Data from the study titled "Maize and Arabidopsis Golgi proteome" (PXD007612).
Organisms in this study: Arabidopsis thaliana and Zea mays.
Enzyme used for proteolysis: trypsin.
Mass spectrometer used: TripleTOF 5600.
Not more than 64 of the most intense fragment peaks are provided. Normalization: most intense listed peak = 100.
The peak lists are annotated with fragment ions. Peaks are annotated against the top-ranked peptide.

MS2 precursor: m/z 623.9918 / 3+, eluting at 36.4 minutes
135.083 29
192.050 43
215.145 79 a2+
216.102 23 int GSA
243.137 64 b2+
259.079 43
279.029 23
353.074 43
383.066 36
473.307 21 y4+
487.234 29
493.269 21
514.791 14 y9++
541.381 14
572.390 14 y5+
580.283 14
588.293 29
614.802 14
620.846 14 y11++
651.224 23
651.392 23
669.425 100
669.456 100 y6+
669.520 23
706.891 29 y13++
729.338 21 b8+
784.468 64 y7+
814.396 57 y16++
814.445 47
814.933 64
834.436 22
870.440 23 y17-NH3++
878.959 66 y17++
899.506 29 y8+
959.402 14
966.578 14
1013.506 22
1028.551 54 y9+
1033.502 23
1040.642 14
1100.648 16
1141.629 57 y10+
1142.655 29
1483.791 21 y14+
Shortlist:
- IEGSAGDVLEDDPVGRLK, probability 99%
Molecular formula: C79H132N22O30
Calculated mass: 1868.9480 Da
Error: +3.0 ppm
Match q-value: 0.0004
Observed mass: 1868.954 Da
Order not shown by the fragments: G3-S4, G6-D7, G15-K18